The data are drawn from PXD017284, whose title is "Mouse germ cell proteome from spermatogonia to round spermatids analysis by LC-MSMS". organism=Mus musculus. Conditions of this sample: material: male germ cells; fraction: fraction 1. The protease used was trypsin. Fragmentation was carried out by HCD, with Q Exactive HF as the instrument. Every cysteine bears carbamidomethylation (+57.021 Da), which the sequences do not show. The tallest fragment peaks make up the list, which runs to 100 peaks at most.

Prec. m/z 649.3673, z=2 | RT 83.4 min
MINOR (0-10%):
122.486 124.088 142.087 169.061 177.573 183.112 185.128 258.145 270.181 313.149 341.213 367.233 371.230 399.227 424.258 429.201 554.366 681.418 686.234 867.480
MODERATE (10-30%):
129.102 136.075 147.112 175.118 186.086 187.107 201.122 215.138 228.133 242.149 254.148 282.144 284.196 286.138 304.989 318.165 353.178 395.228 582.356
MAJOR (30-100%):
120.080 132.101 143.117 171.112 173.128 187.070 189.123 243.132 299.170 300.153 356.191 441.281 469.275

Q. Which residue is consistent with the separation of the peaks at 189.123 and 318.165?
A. The residue mass of glutamate (E) is 129.043, which matches the gap of 129.042.

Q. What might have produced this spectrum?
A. AVQGLIVGEIEGL
Conf.: confident

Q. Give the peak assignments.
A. 132.10 y1, 143.12 a2, 189.12 y2, 300.15 y3-H2O, 243.13 int. EI, 299.17 b3, 469.28 b5, 356.19 b4, 171.11 b2, 441.28 a5, 187.07 int. GE, 286.14 int. VGE, 282.14 b3-NH3, 215.14 int. EI-CO, 582.36 b6, 186.09 int. QG, 284.20 int. GLI, 228.13 int. VQ, 318.17 y3, 554.37 a6, 270.18 int. IVG, 169.06 int. GE-H2O